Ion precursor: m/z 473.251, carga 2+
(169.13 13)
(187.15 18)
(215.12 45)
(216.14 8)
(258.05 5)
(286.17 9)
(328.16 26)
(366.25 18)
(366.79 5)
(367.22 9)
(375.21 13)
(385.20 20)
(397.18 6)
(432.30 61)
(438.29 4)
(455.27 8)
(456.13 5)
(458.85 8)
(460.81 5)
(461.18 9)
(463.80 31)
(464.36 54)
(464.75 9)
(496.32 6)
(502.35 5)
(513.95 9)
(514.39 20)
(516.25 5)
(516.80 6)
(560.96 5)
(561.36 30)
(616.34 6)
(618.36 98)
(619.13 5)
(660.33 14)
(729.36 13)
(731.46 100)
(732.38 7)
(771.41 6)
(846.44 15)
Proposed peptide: VDLGEGSLR
P(correct): 0.99
Mods: none
Theoretical neutral mass: 944.4927 Da
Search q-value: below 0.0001
From protein: tRNA-binding domain-containing protein (AB1Y20_002728, A0AB34J9X1)
Location: 242-250
Neutral mass: 944.487 Da
Residues the ladder does not order: S7-L8
Explained peaks: 187.15: a2 | 215.12: b2 | 328.16: b3 | 366.25: y7++ | 375.21: y3 | 385.20: b4 | 432.30: y4 | 464.36: prec-H2O++ | 496.32: b5-H2O | 514.39: b5 | 561.36: y5 | 618.36: y6 | 731.46: y7 | 732.38: y7 isotope | 771.41: b8 | 846.44: y8

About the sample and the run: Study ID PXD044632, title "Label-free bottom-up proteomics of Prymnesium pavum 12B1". Material from Prymnesium parvum was analysed. Lyophilized cells lysed in urea/SDS buffer, sonicated, reduced (DTT), alkylated (IAA), trypsin digested; nanoLC C18 (150 mm) 183-min gradient, Orbitrap Fusion positive mode, data-dependent HCD with ion-trap MS2. Recorded for this sample: strain: 12B1; material: lyophilized cell pellet; extract: tryptic peptides (urea/SDS lysate). The proteins were cleaved with trypsin. Mass spectrometer: Orbitrap Fusion. Fragmentation method: CID. Fragment m/z values are accurate only to about 0.5.